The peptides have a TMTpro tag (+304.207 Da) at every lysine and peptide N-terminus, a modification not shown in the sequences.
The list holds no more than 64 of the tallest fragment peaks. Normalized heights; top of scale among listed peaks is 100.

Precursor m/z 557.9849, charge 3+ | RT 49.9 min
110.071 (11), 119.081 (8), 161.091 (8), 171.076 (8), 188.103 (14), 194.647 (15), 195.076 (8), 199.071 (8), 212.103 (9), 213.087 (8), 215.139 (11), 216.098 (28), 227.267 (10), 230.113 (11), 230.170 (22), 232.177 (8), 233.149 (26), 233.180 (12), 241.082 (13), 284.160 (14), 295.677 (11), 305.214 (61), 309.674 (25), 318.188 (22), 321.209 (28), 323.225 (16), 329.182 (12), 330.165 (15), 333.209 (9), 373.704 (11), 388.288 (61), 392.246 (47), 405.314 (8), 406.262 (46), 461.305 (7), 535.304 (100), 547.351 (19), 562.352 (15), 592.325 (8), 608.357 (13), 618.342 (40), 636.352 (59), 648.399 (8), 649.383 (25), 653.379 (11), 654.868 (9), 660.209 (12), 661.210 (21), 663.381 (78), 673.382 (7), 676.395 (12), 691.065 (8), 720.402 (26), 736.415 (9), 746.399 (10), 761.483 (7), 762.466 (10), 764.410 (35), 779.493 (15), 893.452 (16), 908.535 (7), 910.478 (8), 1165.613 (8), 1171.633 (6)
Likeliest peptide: TETQEKNTL, 0.99
Modified residues: only the fixed ones; Theoretical neutral mass: 1670.9336 Da; Mass error: -0.4 ppm; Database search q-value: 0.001; Measured neutral mass: 1670.933 Da; Termini: one end was not made by the enzyme; Residues the ladder does not order: T8-L9
Annotated peaks:
- 188.103: internal NT-CO
- 212.103: internal TQ-H2O
- 215.139: y2-H2O
- 216.098: internal NT
- 230.113: internal TQ
- 233.149: y2
- 305.214: whole tag
- 329.182: y3-H2O
- 330.165: y3-NH3
- 406.262: b1
- 535.304: b2
- 547.351: internal KN
- 562.352: internal EK
- 608.357: a3
- 618.342: b3-H2O
- 636.352: b3
- 648.399: internal KNT
- 654.868: b6-NH3++
- 663.381: b6++
- 676.395: internal EKN
- 720.402: b7++
- 736.415: a4
- 746.399: b4-H2O
- 761.483: y4-H2O
- 762.466: y4-NH3
- 764.410: b4
- 779.493: y4
- 893.452: b5
- 908.535: y5

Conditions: Species of origin: Homo sapiens. Digest: trypsin. Which instrument and fragmentation? Orbitrap Exploris 480 and HCD.